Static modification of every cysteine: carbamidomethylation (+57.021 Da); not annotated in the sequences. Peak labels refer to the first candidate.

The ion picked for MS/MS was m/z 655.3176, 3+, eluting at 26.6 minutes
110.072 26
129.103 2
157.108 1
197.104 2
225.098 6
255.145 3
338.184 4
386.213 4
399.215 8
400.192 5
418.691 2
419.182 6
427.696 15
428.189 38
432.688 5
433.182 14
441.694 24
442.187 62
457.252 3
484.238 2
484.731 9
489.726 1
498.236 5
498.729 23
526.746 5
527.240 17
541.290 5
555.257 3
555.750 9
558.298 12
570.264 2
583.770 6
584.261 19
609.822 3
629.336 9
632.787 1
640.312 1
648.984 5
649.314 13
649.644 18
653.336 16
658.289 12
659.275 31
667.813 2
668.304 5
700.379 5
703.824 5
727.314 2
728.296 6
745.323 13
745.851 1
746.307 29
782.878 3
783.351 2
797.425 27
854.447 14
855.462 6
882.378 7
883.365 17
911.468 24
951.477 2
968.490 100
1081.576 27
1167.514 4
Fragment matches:
m/z 968.490: y12
m/z 442.187: b8^2
m/z 659.275: b6
m/z 746.307: b7
m/z 1081.576: y13
m/z 797.425: y9
m/z 110.072: imm(H)
m/z 911.468: y11
m/z 498.729: b9^2
m/z 584.261: b12^2
m/z 649.644: precursor-NH3^3
m/z 883.365: b8
m/z 527.240: b10^2
m/z 653.336: y15^2
m/z 854.447: y10
m/z 433.182: b8-H2O^2
m/z 649.314: precursor-H2O^3
m/z 558.298: y6
m/z 629.336: y7
m/z 555.750: b11^2
m/z 399.215: y9^2
m/z 225.098: internal-SH
m/z 728.296: b7-H2O
m/z 400.192: b3
m/z 668.304: b14^2
m/z 541.290: y13^2
m/z 700.379: y8
m/z 703.824: b15^2
m/z 338.184: internal-SHL
m/z 1167.514: b12
m/z 386.213: y4
m/z 782.878: y18^2
m/z 457.252: y5
m/z 609.822: y14^2
m/z 255.145: y2-NH3
m/z 197.104: internal-SH-CO
m/z 157.108: y1-H2O
m/z 489.726: b9-H2O^2
m/z 632.787: b13^2
Peptide: RQN[Deamidated]SGDSHLGGGPAATAGGPR
How sure: leaning, 65%
Next best: RQ[Deamidated]NSGDSHLGGGPAATAGGPR (doubtful, 30%)
Source protein: Sex comb on midleg-like protein 4 (SCML4, Q8N228) | Measured neutral mass: 1962.931 Da

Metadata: The sample was taken from Homo sapiens. Digestion enzyme: trypsin. Fragmented by HCD.